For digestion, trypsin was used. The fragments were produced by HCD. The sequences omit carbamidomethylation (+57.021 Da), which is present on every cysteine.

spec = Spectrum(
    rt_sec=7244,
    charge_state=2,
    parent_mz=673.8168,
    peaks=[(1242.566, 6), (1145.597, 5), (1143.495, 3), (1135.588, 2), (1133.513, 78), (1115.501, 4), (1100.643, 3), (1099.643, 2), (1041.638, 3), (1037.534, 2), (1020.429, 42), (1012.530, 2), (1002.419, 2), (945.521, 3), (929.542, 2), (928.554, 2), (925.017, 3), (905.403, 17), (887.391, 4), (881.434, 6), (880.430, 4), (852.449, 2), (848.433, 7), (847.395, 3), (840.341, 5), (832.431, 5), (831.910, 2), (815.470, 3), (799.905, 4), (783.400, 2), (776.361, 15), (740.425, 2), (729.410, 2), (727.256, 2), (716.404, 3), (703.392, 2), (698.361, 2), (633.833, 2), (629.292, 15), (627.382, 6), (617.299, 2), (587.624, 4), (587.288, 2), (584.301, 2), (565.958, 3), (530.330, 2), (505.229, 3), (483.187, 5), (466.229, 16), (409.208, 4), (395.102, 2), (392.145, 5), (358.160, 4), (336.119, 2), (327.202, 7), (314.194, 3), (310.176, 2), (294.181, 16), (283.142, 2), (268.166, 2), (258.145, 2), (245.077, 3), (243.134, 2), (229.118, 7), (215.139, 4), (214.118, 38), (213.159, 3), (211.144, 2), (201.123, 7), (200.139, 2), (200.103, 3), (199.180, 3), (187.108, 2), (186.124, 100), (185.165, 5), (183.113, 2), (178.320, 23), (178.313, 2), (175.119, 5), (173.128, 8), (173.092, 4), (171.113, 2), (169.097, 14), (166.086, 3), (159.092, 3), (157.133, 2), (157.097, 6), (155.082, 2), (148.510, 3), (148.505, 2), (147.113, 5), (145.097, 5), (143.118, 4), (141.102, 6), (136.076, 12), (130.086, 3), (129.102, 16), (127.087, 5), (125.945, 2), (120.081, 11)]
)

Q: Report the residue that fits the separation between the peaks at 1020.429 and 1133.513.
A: gap=113.084; residue=leucine or isoleucine (L/I); residue mass=113.084

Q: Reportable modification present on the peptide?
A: No, nothing to report.

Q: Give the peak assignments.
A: [(120.081, "F immonium"), (129.102, "y1-H2O"), (130.086, "y1-NH3"), (136.076, "Y immonium"), (147.113, "y1"), (185.165, "internal VL-CO"), (186.124, "a2"), (201.123, "internal LD-CO"), (213.159, "internal VL"), (214.118, "b2"), (229.118, "internal LD"), (245.077, "internal DE"), (294.181, "y2"), (310.176, "b3-NH3"), (327.202, "b3"), (336.119, "internal YGD"), (358.160, "internal LDE"), (392.145, "internal DEF"), (409.208, "y3"), (466.229, "y4"), (483.187, "internal FYGD"), (505.229, "internal LDEF"), (629.292, "y5"), (776.361, "y6"), (887.391, "y7-H2O"), (905.403, "y7"), (1002.419, "y8-H2O"), (1020.429, "y8"), (1115.501, "y9-H2O"), (1133.513, "y9")]

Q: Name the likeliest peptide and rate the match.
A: NVLDEFYGDFK (prob. 99%)

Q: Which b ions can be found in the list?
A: b2 and b3.

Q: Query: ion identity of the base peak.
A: The peak at m/z 186.124 belongs to a2, i.e. the first 2 residues (NV), charge 1+, minus CO.